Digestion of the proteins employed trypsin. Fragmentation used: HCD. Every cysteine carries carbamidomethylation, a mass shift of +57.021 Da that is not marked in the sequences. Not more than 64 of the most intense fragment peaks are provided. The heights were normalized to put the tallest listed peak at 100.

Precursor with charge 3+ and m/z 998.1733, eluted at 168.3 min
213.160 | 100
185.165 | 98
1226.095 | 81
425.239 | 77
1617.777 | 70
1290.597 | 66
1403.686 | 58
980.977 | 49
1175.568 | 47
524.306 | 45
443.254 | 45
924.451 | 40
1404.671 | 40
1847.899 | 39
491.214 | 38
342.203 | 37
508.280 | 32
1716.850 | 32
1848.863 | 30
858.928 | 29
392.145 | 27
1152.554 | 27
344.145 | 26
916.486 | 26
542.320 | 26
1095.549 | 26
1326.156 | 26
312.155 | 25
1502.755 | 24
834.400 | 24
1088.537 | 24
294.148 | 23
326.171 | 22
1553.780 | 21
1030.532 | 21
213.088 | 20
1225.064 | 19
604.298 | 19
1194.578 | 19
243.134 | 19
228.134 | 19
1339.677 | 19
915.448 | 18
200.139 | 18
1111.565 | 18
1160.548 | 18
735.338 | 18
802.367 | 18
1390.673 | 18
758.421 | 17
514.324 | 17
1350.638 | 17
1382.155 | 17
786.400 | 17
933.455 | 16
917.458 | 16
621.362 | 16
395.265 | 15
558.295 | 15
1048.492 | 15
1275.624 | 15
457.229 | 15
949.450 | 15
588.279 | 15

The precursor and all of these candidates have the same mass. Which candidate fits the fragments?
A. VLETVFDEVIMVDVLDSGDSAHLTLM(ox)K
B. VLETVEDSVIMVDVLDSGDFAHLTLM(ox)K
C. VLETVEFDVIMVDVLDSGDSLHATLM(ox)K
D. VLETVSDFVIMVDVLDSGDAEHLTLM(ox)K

A, i.e. VLETVFDEVIMVDVLDSGDSAHLTLM(ox)K.

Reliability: firm, 99%
Fragment matches:
ion	m/z
b2	213.160
a2	185.165
y22²⁺	1226.095
b4-H2O	425.239
y15	1617.777
y12	1290.597
y13	1403.686
y18²⁺	980.977
y11	1175.568
b5-H2O	524.306
b4	443.254
y17²⁺	924.451
y17	1847.899
VFDE internal	491.214
b3	342.203
y4	508.280
y16	1716.850
y16²⁺	858.928
FDE internal	392.145
y21²⁺	1152.554
DEV internal	344.145
y8	916.486
b5	542.320
y24²⁺	1326.156
y14	1502.755
y10	1088.537
y2	294.148
y15-CH4SO	1553.780
y19²⁺	1030.532
LE internal	243.134
y13-CH4SO	1339.677
b8-H2O	915.448
y25²⁺	1390.673
y6	758.421
a5	514.324
y25-NH3²⁺	1382.155
b7-H2O	786.400
b8	933.455
y5	621.362
y23²⁺	1275.624
DEVI internal	457.229
y11²⁺	588.279